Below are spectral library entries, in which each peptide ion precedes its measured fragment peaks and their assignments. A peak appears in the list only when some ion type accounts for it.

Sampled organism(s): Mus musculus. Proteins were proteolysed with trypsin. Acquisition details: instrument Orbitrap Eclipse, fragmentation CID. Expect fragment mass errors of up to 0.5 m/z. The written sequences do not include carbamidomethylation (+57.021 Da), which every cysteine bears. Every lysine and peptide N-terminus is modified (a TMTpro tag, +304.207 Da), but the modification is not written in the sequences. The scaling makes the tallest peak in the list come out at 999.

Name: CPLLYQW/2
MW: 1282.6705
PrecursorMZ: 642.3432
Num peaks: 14
315.12 109 y2-H2O+
333.15 188 y2+
465.25 187 b1+
479.12 91 y3-NH3+
496.27 243 y3+
609.37 57 y4+
633.43 176 prec-H2O++
675.43 151 b3+
676.43 19 b3+ 13C
788.51 999 b4+
819.48 180 y6+
951.48 628 b5+
952.48 23 b5+ 13C
1079.55 186 b6+
Reliability: 0.99

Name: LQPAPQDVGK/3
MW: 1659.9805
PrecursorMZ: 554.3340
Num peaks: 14
451.46 259 y1+
470.29 22 b6++
474.32 999 y6++
508.53 649 y2+
527.92 279 b7++
546.44 150 b2+
577.40 397 b8++
605.74 112 b9++
714.48 728 b4+
715.55 116 b4+ 13C
722.42 49 y4+
947.49 69 y6+
948.40 22 y6+ 13C
1054.50 28 b7+
Reliability: 0.99

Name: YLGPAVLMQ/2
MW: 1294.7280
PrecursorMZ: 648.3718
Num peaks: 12
278.05 304 y2+
391.21 291 y3+
468.48 123 b1+
639.52 181 prec-H2O++
715.40 126 y7+
806.45 115 b5+
828.55 163 y8+
905.58 999 b6+
1018.58 972 b7+
1019.53 38 b7+ 13C
1149.62 803 b8+
1150.56 35 b8+ 13C
Reliability: 0.99

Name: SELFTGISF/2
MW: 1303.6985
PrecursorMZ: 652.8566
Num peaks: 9
253.10 398 y2+
366.09 43 y3+
506.21 62 y5-H2O+
634.29 91 b3+
643.96 308 prec-H2O++
781.53 490 b4+
882.42 206 b5+
939.56 552 b6+
1052.63 999 b7+
Reliability: 0.98

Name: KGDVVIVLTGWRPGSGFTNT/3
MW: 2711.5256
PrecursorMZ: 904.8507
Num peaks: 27
455.38 259 b3++
504.77 66 b4++
554.43 258 b5++
610.87 470 b6++
660.42 382 b7++
717.21 409 b8++
767.56 361 b9++
780.34 259 y8+
781.34 77 y8+ 13C
787.16 202 b10-H2O++
796.09 69 b10++
827.27 134 b18+++
865.61 549 b19+++
889.04 86 b11++
893.62 78 y17-H2O++
967.38 999 b12++
1122.50 94 y10+
1123.42 83 y10+ 13C
1179.50 367 y11+
1180.43 173 y11+ 13C
1190.05 276 b17++
1220.56 112 b6+
1240.69 127 b18++
1280.58 268 y12+
1281.63 199 y12+ 13C
1393.68 139 y13+
1394.64 151 y13+ 13C
Reliability: 0.99